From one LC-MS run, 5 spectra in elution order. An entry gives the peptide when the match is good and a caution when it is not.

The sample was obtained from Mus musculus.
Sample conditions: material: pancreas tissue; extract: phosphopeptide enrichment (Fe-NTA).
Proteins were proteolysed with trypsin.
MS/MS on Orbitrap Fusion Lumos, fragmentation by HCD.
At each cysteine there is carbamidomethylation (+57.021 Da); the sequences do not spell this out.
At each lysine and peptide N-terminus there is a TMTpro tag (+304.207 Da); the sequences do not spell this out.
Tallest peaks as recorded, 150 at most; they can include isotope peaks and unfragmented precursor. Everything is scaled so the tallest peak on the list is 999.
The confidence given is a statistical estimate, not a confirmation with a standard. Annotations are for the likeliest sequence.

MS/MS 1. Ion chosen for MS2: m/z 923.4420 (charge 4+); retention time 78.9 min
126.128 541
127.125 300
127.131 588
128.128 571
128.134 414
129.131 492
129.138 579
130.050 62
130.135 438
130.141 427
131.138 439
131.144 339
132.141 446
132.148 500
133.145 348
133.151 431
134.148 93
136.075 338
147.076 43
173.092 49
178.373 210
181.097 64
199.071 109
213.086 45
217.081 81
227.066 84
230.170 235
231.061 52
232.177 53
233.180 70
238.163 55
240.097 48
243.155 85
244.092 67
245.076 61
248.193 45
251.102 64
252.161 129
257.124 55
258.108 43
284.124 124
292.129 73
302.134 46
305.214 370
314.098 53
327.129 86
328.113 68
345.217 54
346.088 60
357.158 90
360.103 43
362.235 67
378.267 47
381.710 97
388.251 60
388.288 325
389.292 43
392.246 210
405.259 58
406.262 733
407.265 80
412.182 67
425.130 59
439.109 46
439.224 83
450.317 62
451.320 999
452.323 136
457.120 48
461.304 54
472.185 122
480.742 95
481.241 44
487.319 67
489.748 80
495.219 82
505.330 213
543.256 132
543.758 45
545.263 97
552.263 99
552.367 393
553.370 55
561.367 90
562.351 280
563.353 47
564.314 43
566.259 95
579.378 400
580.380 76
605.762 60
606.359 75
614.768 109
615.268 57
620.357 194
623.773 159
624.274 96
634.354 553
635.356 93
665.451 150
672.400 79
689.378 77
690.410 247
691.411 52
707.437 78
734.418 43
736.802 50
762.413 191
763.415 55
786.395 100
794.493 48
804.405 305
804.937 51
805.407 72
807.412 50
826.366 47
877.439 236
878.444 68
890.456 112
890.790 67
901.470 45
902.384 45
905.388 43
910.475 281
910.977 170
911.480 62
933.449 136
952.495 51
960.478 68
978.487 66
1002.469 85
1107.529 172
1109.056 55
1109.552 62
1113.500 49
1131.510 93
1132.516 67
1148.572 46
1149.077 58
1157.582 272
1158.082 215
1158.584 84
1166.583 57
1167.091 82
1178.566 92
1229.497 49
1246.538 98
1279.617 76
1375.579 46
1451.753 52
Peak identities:
* 451.320 = y1
* 406.262 = b1
* 127.131 = reporter ion
* 129.138 = reporter ion
* 128.128 = reporter ion
* 634.354 = b3
* 126.128 = reporter ion
* 132.148 = reporter ion
* 129.131 = reporter ion
* 132.141 = reporter ion
* 131.138 = reporter ion
* 130.135 = reporter ion
* 133.151 = reporter ion
* 130.141 = reporter ion
* 128.134 = reporter ion
* 552.367 = y2
* 305.214 = tag ion
* 133.145 = reporter ion
* 131.144 = reporter ion
* 127.125 = reporter ion
* 910.475 = y15^2
* 1157.582 = y20-H3PO4^2
* 877.439 = b5
* 1158.082 = y20-H3PO4^2 iso1
* 762.413 = b4
* 1107.529 = b7
* 910.977 = y15^2 iso1
* 665.451 = y3
* 452.323 = y1 iso1
* 284.124 = int. PGE
* 472.185 = int. PMQD
* 134.148 = reporter ion
* 635.356 = b3 iso1
* 1178.566 = b8
* 357.158 = int. PMQ
* 1158.584 = y20-H3PO4^2 iso2
* 407.265 = b1 iso1
* 1279.617 = b9
* 606.359 = a3
* 960.478 = b6-H2O
* 878.444 = b5 iso1
* 412.182 = int. PGEQ
* 978.487 = b6
* 1109.552 = y19-H3PO4^2 iso1
* 911.480 = y15^2 iso2
* 763.415 = b4 iso1
* 1109.056 = y19-H3PO4^2
* 553.370 = y2 iso1
* 1451.753 = y12
* 794.493 = y4
* 378.267 = a1
* 302.134 = int. TEA
* 901.470 = y15-H2O^2
* 734.418 = a4
Call: TPMQDTEATPGEQT[Phospho]PDRPQSGSGGSELTK (0.90)
Calculated monoisotopic mass: 3689.7377 Da | Share of listed intensity explained: 60% | Bond coverage: 14 of 28

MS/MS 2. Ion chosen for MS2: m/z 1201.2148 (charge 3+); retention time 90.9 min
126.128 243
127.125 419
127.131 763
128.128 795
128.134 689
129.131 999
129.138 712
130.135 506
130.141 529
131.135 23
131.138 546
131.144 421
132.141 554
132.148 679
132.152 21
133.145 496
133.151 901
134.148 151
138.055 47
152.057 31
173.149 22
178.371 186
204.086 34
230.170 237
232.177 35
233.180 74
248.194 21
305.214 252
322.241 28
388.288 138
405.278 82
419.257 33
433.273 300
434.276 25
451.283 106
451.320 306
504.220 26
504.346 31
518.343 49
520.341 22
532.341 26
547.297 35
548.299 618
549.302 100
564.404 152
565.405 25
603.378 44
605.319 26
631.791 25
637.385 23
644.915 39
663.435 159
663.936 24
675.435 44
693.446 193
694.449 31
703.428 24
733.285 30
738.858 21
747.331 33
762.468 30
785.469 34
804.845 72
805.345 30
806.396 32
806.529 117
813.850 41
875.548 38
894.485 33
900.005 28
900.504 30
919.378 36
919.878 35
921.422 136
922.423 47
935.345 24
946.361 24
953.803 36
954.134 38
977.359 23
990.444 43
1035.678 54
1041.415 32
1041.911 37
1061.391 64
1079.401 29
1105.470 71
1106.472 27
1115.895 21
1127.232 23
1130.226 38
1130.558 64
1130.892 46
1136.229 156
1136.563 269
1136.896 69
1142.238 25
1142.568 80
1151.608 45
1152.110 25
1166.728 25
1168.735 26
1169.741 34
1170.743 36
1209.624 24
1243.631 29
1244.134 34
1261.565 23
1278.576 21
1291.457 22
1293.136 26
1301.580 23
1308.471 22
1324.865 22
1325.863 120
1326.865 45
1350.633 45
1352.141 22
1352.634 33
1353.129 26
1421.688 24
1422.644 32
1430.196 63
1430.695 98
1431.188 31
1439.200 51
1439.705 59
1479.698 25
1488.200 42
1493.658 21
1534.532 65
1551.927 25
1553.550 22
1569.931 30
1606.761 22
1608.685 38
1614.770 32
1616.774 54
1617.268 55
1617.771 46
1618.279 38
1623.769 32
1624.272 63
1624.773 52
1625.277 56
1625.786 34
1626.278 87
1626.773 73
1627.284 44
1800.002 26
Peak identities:
* 129.131 = reporter ion
* 133.151 = reporter ion
* 128.128 = reporter ion
* 127.131 = reporter ion
* 129.138 = reporter ion
* 128.134 = reporter ion
* 132.148 = reporter ion
* 132.141 = reporter ion
* 131.138 = reporter ion
* 130.141 = reporter ion
* 130.135 = reporter ion
* 133.145 = reporter ion
* 131.144 = reporter ion
* 127.125 = reporter ion
* 451.320 = y1
* 433.273 = b1
* 305.214 = tag ion
* 126.128 = reporter ion
* 693.446 = y3
* 663.435 = y6^2
* 564.404 = y2
* 134.148 = reporter ion
* 1325.863 = y6
* 806.529 = y4
* 405.278 = a1
* 1105.470 = b8-NH3
* 1326.865 = y6 iso1
* 675.435 = y3-H2O
* 990.444 = b7-NH3
* 785.469 = y8^2
* 694.449 = y3 iso1
* 900.504 = y10^2 iso1
* 762.468 = int. SKIE
* 1569.931 = y8
* 900.005 = y10^2
* 1106.472 = b8-NH3 iso1
* 565.405 = y2 iso1
* 434.276 = b1 iso1
* 1551.927 = y8-H2O
* 663.936 = y6^2 iso1
* 1261.565 = b9-NH3
* 131.135 = reporter ion
* 132.152 = reporter ion
Call: QNGSNDSDRY[Phospho]S[Phospho]DNDEDSKIELK (0.50); QNGS[Phospho]NDSDRYS[Phospho]DNDEDSKIELK (0.15); QNGSNDS[Phospho]DRYS[Phospho]DNDEDSKIELK (0.15)
The site of the modification is ambiguous.

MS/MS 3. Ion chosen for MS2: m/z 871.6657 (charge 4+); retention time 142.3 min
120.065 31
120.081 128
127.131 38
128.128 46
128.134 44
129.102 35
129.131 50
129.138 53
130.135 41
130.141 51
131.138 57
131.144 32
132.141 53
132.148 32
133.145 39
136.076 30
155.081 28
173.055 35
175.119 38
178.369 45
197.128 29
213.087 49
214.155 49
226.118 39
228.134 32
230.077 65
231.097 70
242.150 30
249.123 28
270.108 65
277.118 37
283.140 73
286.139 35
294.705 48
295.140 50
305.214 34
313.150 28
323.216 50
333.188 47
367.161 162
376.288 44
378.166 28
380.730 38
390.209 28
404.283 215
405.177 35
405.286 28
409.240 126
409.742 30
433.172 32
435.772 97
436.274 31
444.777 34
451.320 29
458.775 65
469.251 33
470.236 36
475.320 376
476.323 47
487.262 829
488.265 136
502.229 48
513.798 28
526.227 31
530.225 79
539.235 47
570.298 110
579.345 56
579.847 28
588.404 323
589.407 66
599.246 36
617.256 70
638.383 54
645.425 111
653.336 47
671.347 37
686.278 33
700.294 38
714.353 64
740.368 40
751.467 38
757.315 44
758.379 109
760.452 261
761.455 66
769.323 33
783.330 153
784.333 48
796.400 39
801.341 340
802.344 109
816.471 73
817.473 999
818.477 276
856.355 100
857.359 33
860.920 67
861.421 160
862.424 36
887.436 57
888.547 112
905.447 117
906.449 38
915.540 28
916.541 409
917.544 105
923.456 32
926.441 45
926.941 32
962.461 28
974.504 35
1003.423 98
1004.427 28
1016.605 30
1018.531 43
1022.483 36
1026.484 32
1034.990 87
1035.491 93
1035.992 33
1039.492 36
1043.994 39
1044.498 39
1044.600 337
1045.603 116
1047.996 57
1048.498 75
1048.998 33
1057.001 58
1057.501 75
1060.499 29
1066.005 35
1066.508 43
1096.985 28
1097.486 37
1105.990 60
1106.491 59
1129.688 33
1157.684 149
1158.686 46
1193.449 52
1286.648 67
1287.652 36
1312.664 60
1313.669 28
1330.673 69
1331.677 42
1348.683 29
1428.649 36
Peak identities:
* 817.473 = b6
* 487.262 = y5
* 916.541 = b7
* 475.320 = b2
* 1044.600 = b8
* 588.404 = b3
* 818.477 = b6 iso1
* 760.452 = b5
* 404.283 = b1
* 367.161 = int. PPGD
* 1157.684 = b9
* 488.265 = y5 iso1
* 120.081 = F immonium
* 905.447 = y9-H3PO4
* 1045.603 = b8 iso1
* 888.547 = a7
* 645.425 = b4
* 570.298 = y6-H3PO4
* 758.379 = y8-H3PO4
* 917.544 = b7 iso1
* 856.355 = y8
* 1003.423 = y9
* 530.225 = int. PPGDY
* 617.256 = int. PPGDYS
* 1330.673 = y14-H3PO4
* 589.407 = b3 iso1
* 761.455 = b5 iso1
* 230.077 = int. GDG
* 270.108 = int. PGD
* 131.138 = reporter ion
* 129.138 = reporter ion
* 132.141 = reporter ion
* 130.141 = reporter ion
* 129.131 = reporter ion
* 214.155 = int. QL-CO
* 333.188 = y3
* 476.323 = b2 iso1
* 128.128 = reporter ion
* 1158.686 = b9 iso1
* 376.288 = a1
* 128.134 = reporter ion
* 1018.531 = y10-H3PO4
* 1331.677 = y14-H3PO4 iso1
* 130.135 = reporter ion
* 133.145 = reporter ion
* 906.449 = y9-H3PO4 iso1
* 127.131 = reporter ion
* 175.119 = y1
* 671.347 = y7-H3PO4
* 1428.649 = y14
* 470.236 = y5-NH3
* 286.139 = int. LGD
* 173.055 = int. GD
* 305.214 = tag ion
* 469.251 = y5-H2O
* 857.359 = y8 iso1
* 769.323 = y7
* 1129.688 = a9
* 228.134 = int. VQ
* 132.148 = reporter ion
* 433.172 = int. PGDY
* 131.144 = reporter ion
* 136.076 = Y immonium
* 1016.605 = a8
* 242.150 = int. QL
* 313.150 = int. PGGT
* 405.286 = b1 iso1
* 1004.427 = y9 iso1
* 155.081 = int. PG
* 390.209 = y4
Call: VALGDGVQLPPGDYSTT[Phospho]PGGTLFSTT[Phospho]PGGTR (0.50); VALGDGVQLPPGDYS[Phospho]TTPGGTLFSTT[Phospho]PGGTR (0.20); VALGDGVQLPPGDYST[Phospho]TPGGTLFSTT[Phospho]PGGTR (0.10); VALGDGVQLPPGDY[Phospho]STTPGGTLFSTT[Phospho]PGGTR (0.10)
The site of the modification is ambiguous.

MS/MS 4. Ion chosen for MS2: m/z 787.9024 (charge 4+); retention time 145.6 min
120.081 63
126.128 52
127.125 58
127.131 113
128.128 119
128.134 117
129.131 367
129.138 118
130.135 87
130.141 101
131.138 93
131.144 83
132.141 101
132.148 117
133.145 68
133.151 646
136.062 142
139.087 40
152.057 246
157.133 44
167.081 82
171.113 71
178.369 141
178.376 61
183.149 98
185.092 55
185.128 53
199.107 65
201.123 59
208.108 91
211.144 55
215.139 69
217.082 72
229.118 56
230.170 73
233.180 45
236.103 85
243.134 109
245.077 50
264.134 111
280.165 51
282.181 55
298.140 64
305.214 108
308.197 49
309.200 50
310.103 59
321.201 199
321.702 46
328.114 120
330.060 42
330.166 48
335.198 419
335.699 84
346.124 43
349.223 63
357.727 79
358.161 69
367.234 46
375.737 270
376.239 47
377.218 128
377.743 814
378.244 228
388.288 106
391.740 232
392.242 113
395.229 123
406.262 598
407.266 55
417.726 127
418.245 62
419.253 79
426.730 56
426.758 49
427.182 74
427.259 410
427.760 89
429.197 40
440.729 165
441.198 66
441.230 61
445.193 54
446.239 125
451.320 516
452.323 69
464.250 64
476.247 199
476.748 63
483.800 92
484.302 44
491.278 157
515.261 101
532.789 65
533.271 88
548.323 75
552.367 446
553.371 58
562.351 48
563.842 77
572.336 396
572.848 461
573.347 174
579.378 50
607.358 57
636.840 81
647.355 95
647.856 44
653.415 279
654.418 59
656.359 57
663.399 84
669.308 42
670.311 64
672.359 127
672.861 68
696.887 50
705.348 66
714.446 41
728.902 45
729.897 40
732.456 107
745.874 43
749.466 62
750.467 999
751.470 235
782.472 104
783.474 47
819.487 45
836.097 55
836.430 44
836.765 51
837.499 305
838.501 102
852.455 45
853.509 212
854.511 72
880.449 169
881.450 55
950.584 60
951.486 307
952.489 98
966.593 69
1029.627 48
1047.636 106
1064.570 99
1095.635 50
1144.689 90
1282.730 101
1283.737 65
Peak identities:
* 750.467 = y4
* 133.151 = reporter ion
* 406.262 = b1
* 451.320 = y1
* 572.848 = y8^2
* 552.367 = y2
* 572.336 = b3-H3PO4
* 129.131 = reporter ion
* 951.486 = b6
* 837.499 = y5
* 653.415 = y3
* 375.737 = y4^2
* 751.470 = y4 iso1
* 853.509 = b6-H3PO4
* 573.347 = y8^2 iso1
* 880.449 = b5
* 395.229 = int. PPLS
* 328.114 = int. EDT-H2O
* 128.128 = reporter ion
* 129.138 = reporter ion
* 132.148 = reporter ion
* 128.134 = reporter ion
* 127.131 = reporter ion
* 243.134 = int. LE
* 305.214 = tag ion
* 732.456 = y4-H2O
* 1047.636 = y7
* 782.472 = b5-H3PO4
* 838.501 = y5 iso1
* 130.141 = reporter ion
* 132.141 = reporter ion
* 1064.570 = b7
* 952.489 = b6 iso1
* 183.149 = int. PL-CO
* 131.138 = reporter ion
* 1144.689 = y8
* 130.135 = reporter ion
* 131.144 = reporter ion
* 167.081 = int. SP-H2O
* 419.253 = y5^2
* 563.842 = y8-H2O^2
* 217.082 = int. DT
* 854.511 = b6-H3PO4 iso1
* 171.113 = int. PT-CO
* 966.593 = b7-H3PO4
* 358.161 = int. LED
* 452.323 = y1 iso1
* 215.139 = int. LE-CO
* 133.145 = reporter ion
* 199.107 = int. PT
* 670.311 = b3
* 950.584 = y6
* 201.123 = int. TV
* 654.418 = y3 iso1
* 127.125 = reporter ion
* 553.371 = y2 iso1
* 607.358 = y9-H3PO4^2
* 229.118 = int. VE
* 881.450 = b5 iso1
* 407.266 = b1 iso1
* 211.144 = int. PL
* 185.092 = int. SP
* 282.181 = int. PLA
* 445.193 = int. EDTV
* 185.128 = int. LA
* 126.128 = reporter ion
* 1095.635 = b8-H3PO4
* 245.077 = int. ED
* 308.197 = int. PPL
* 330.166 = int. TVE
* 1029.627 = y7-H2O
* 376.239 = y4^2 iso1
* 783.474 = b5-H3PO4 iso1
* 852.455 = a5
* 819.487 = y5-H2O
* 157.133 = int. LA-CO
* 346.124 = int. EDT
* 429.197 = int. ALED
Call: TPS[Phospho]PLALEDTVELSS[Phospho]PPLSPTTK (0.60); TPS[Phospho]PLALEDTVELS[Phospho]SPPLSPTTK (0.35)
The site of the modification is ambiguous.

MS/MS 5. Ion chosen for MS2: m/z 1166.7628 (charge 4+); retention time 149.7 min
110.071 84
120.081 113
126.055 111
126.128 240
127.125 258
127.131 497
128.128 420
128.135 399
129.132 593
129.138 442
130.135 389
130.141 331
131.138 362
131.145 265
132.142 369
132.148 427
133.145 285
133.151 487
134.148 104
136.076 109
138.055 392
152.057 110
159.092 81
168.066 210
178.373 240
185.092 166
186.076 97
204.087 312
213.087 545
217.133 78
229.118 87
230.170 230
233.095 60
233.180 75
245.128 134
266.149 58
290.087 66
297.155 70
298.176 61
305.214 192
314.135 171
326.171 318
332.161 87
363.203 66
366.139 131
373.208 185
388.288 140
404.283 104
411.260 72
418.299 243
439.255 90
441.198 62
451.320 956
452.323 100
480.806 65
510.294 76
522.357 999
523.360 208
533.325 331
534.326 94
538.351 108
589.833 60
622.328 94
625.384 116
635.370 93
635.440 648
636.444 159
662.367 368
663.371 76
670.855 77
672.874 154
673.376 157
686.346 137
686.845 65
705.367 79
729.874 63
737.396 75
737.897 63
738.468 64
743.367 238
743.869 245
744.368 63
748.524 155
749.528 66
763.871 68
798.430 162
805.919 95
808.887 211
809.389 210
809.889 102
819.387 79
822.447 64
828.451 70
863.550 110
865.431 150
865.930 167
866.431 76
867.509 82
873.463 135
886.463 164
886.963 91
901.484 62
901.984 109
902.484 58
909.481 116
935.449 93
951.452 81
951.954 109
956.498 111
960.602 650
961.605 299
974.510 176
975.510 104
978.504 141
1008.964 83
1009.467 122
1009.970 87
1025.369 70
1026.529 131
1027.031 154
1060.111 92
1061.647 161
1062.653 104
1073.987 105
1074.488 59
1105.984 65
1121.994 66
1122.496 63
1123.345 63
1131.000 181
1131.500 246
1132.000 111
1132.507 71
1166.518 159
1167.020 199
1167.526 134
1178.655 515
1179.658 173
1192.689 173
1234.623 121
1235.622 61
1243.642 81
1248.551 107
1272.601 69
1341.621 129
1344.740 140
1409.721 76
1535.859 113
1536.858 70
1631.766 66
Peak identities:
* 522.357 = y2
* 451.320 = y1
* 960.602 = y6
* 635.440 = y3
* 129.132 = reporter ion
* 213.087 = int. PD
* 127.131 = reporter ion
* 133.151 = reporter ion
* 129.138 = reporter ion
* 132.148 = reporter ion
* 128.128 = reporter ion
* 128.135 = reporter ion
* 130.135 = reporter ion
* 132.142 = reporter ion
* 662.367 = b3
* 131.138 = reporter ion
* 130.141 = reporter ion
* 533.325 = b2
* 326.171 = int. PDI
* 961.605 = y6 iso1
* 133.145 = reporter ion
* 131.145 = reporter ion
* 127.125 = reporter ion
* 1131.500 = b17^2 iso1
* 743.869 = b10^2 iso1
* 418.299 = b1
* 126.128 = reporter ion
* 743.367 = b10^2
* 808.887 = b11^2
* 809.389 = b11^2 iso1
* 523.360 = y2 iso1
* 305.214 = tag ion
* 1131.000 = b17^2
* 974.510 = b6
* 1192.689 = y8
* 314.135 = int. TPD
* 865.930 = b12^2 iso1
* 185.092 = int. PD-CO
* 1061.647 = y7
* 636.444 = y3 iso1
* 748.524 = y4
* 865.431 = b12^2
* 686.346 = b9^2
* 873.463 = b5
* 1009.467 = b15^2 iso1
* 1234.623 = b8
* 956.498 = b6-H2O
* 1132.000 = b17^2 iso2
* 863.550 = y5
* 136.076 = Y immonium
* 951.954 = b14^2 iso1
* 134.148 = reporter ion
* 975.510 = b6 iso1
* 1062.653 = y7 iso1
* 809.889 = b11^2 iso2
* 452.323 = y1 iso1
* 534.326 = b2 iso1
* 935.449 = y14-H2O^2
* 439.255 = int. PDIL
* 229.118 = int. EV
* 1009.970 = b15^2 iso2
* 332.161 = int. VMT
* 110.071 = H immonium
* 1008.964 = b15^2
* 951.452 = b14^2
* 510.294 = int. PDILA
* 663.371 = b3 iso1
* 866.431 = b12^2 iso2
* 1132.507 = b17^2 iso3
* 749.528 = y4 iso1
* 1121.994 = b17-H2O^2
* 480.806 = y6^2
* 686.845 = b9^2 iso1
* 1122.496 = b17-H2O^2 iso1
* 744.368 = b10^2 iso2
* 1235.622 = b8 iso1
* 233.095 = int. MT
Call: IDEPNTPYHNMIGDDEDAYS[Phospho]DS[Phospho]EGNEVMTPDILAK (0.65); IDEPNTPYHNMIGDDEDAY[Phospho]SDS[Phospho]EGNEVMTPDILAK (0.15); IDEPNTPYHNMIGDDEDAY[Phospho]S[Phospho]DSEGNEVMTPDILAK (0.15)
The site of the modification is ambiguous.